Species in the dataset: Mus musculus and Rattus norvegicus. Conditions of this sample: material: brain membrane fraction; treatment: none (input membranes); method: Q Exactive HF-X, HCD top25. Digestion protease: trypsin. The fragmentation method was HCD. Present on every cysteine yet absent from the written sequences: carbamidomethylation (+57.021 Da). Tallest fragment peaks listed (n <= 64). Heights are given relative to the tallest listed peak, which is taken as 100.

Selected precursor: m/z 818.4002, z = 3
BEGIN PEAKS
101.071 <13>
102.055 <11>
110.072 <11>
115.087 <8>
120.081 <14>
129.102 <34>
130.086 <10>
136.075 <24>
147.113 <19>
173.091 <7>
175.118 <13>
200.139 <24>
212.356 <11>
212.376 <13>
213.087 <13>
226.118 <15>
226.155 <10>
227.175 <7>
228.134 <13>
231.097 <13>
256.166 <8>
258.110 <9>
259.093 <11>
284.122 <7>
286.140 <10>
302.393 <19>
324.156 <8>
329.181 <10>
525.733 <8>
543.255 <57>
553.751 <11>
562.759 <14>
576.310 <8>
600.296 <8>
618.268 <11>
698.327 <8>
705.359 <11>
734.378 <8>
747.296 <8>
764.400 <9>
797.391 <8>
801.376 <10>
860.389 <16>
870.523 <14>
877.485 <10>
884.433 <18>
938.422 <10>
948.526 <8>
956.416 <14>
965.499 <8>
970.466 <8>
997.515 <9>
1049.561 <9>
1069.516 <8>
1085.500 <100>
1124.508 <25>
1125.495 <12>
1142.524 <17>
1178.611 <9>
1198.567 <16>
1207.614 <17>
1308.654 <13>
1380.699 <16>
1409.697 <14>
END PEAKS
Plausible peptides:
1. EEPKEDIDVSILPQLEHCSSK 0.99
PTMs: only the fixed ones
Precursor mass error: -0.2 ppm
Intensity explained: 55%
Bond coverage: 10 of 20
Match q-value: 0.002
Annotation: y9 = 1085.50 | y9^2 = 543.26 | y1-H2O = 129.10 | b10-H2O = 1124.51 | y1 = 147.11 | b10 = 1142.52 | y10 = 1198.57 | y12-H2O = 1380.70 | y7 = 860.39 | int(PQ) = 226.12 | b8 = 956.42 | b10-H2O^2 = 562.76 | imm(Q) = 101.07 | a2 = 231.10 | b10-NH3 = 1125.50 | y5 = 618.27 | imm(H) = 110.07 | b2 = 259.09 | a1 = 102.06 | int(PK) = 226.16 | y1-NH3 = 130.09 | b8-H2O = 938.42 | y18^2 = 1049.56 | int(PKEDID) = 698.33 | b14^2 = 797.39 | y6 = 747.30 | y8-H2O = 970.47 | int(IL) = 227.18